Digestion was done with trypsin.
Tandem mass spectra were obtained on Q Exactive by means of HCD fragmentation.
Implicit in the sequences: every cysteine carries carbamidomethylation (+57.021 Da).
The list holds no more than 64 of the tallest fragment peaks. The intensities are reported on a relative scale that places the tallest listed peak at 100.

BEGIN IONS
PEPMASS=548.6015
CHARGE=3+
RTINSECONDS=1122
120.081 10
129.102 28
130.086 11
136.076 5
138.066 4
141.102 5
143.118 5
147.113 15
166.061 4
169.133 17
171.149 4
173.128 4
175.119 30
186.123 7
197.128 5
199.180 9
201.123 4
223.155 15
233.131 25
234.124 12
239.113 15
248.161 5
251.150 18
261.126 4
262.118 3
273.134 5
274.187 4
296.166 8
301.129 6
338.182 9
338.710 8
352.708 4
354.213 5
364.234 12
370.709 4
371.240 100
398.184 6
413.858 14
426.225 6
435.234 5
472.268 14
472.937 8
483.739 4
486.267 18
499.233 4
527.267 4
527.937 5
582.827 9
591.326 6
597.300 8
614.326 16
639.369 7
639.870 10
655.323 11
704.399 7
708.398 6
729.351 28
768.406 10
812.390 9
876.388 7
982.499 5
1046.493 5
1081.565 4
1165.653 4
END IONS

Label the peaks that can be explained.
{"y1": 175.12, "y3^2": 186.12, "b2-64": 197.13, "a2": 233.13, "internal TH": 239.11, "b2": 261.13, "y2": 274.19, "internal THV": 338.18, "y3-17": 354.21, "y3": 371.24, "b4-64": 435.23, "y4": 486.27, "b4": 499.23, "prec-64^3": 527.27, "b6-64": 591.33, "y5-17": 597.30, "y5": 614.33, "b6": 655.32, "y6": 729.35, "b7": 768.41, "y7-64": 812.39, "y7": 876.39, "y9-64": 982.50, "y9": 1046.49, "y10-64": 1081.57}

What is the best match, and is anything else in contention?
M[+15.9949]ITHVGIM[+15.9949]DQDPVR
Probability: 99%

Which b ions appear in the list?
b2, b4, b6 and b7.

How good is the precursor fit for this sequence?
Computed m/z 548.6008, giving +1.2 ppm error.